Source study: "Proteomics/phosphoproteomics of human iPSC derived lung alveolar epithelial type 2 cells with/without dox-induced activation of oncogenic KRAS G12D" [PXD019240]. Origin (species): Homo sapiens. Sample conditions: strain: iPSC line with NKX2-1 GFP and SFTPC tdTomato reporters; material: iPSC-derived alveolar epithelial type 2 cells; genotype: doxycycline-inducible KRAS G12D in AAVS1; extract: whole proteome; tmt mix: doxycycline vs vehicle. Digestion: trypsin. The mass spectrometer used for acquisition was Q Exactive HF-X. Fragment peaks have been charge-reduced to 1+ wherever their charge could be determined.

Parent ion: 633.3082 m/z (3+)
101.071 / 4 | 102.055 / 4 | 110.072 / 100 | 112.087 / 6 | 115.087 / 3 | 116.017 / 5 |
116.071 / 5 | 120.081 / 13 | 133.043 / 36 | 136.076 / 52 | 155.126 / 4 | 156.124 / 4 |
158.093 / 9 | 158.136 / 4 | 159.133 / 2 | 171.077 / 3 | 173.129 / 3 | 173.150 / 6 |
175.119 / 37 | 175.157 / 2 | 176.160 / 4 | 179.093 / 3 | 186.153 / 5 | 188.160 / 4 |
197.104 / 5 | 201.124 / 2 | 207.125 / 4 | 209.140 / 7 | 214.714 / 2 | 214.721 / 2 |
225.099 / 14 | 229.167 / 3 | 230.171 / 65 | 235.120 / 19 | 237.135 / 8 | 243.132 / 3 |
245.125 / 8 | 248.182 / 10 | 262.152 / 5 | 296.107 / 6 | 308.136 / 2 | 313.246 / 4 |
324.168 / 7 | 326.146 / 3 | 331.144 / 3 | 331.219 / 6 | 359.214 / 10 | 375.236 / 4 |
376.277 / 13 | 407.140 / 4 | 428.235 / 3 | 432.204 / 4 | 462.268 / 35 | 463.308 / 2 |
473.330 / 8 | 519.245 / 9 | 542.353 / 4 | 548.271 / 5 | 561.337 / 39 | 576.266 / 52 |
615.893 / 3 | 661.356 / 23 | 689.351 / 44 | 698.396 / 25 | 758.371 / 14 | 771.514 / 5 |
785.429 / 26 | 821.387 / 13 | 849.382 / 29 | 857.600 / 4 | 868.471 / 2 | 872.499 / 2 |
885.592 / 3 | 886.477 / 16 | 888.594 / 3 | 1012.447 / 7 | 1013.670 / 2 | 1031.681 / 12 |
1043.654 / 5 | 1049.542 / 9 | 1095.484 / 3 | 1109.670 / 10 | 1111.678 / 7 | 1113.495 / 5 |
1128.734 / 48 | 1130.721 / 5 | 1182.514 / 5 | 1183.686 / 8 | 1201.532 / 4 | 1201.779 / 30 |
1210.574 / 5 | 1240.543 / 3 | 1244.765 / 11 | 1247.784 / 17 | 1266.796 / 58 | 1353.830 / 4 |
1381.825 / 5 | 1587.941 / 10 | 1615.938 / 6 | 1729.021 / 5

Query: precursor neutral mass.
1896.903 Da, the result of (m/z minus 1.00728) times 3.

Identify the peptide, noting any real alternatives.
[+229.1629]-EC[+57.0215]GLC[+57.0215]YTSHVSLSR
Probability: 0.99

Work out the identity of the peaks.
y1 175.119
y2 262.152
y3 375.236
y4 462.268
y5 561.337
y6 698.396
y7 785.429
y8 886.477
y9 1049.542
b1 359.214
b2 519.245
b3 576.266
b4 689.351
b5 849.382
b6 1012.447
b7 1113.495
y1-NH3 158.093
y2-NH3 245.125
y8-H2O 868.471
b7-H2O 1095.484
b8-H2O 1182.514
a1 331.219
a3 548.271
a4 661.356
a5 821.387
internal SL-CO 173.129
internal SH-CO 197.104
internal SL 201.124
internal HV-CO 209.140
internal SH 225.099
internal HV 237.135
internal TSH-H2O 308.136
internal SHV 324.168
internal TSH 326.146
internal C[+57.0215]GL 331.144
E immonium 102.055
H immonium 110.072
R-NH3 immonium 112.087
C(cam) immonium 133.043
Y immonium 136.076
intact tag 230.171

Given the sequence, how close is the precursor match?
The deviation from the calculated m/z of 633.3081 is +0.1 ppm.

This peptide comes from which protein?
Zinc finger protein 532 (ZNF532, Q9HCE3), residues 1207 to 1220.

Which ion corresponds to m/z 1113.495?
m/z 1113.495 is identified as b7, representing the first 7 residues (ECGLCYT), charge 1+.

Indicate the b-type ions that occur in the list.
b1, b2, b3, b4, b5, b6 and b7.